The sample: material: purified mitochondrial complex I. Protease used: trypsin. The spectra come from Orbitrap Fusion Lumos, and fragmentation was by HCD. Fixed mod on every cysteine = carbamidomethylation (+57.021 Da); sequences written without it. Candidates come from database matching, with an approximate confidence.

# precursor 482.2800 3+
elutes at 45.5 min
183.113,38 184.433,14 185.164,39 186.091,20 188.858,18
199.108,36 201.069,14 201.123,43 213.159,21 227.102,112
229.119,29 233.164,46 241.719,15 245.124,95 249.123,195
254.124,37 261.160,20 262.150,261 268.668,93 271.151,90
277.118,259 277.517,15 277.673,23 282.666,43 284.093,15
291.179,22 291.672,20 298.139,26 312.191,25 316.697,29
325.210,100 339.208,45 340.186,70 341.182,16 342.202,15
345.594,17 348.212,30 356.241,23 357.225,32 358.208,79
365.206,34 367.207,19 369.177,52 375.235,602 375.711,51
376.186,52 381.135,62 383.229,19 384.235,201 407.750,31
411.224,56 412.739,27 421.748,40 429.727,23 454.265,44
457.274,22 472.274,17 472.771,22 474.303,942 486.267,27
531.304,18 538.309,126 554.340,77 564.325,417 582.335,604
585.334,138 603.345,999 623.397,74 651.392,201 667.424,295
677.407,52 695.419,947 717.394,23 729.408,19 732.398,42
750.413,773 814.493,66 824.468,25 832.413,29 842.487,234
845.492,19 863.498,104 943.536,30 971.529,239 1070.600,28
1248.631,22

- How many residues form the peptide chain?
  12 amino acid residues.

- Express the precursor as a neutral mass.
  Taking the proton mass 1.00728 off the m/z and then multiplying by 3 gives 1443.818 Da.

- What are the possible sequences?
  NRLPTLFEVLSR, probability 0.99

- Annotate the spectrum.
  183.113 internal LS-18, 185.164 internal VL-28, 199.108 internal PT, 201.123 internal LS, 213.159 internal VL, 229.119 internal EV, 233.164 internal LF-28, 245.124 y2-17, 249.123 internal FE-28, 254.124 b2-17, 261.160 internal LF, 262.150 y2, 271.151 b2, 277.118 internal FE, 282.666 b5-18^2, 291.672 b5^2, 312.191 internal LPT, 339.208 b6-18^2, 342.202 internal EVL, 348.212 b6^2, 356.241 a3, 357.225 y3-18, 358.208 y3-17, 367.207 b3-17, 375.235 y3, 375.711 y6^2, 376.186 internal FEV, 384.235 b3, 412.739 b7-18^2, 421.748 b7^2, 457.274 y4-17, 474.303 y4, 486.267 b8^2, 531.304 y9^2, 554.340 a5, 564.325 b5-18, 582.335 b5, 585.334 y5-18, 603.345 y5, 667.424 a6, 677.407 b6-18, 695.419 b6, 732.398 y6-18, 750.413 y6, 814.493 a7, 842.487 b7, 845.492 y7-18, 863.498 y7, 943.536 a8, 971.529 b8, 1070.600 b9

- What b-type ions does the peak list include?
  b2, b3, b5, b6, b7, b8 and b9.

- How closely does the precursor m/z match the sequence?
  Using the theoretical m/z of 482.2805, one obtains an error of -1.1 ppm.

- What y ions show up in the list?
  y2, y3, y4, y5, y6, y7 and y9.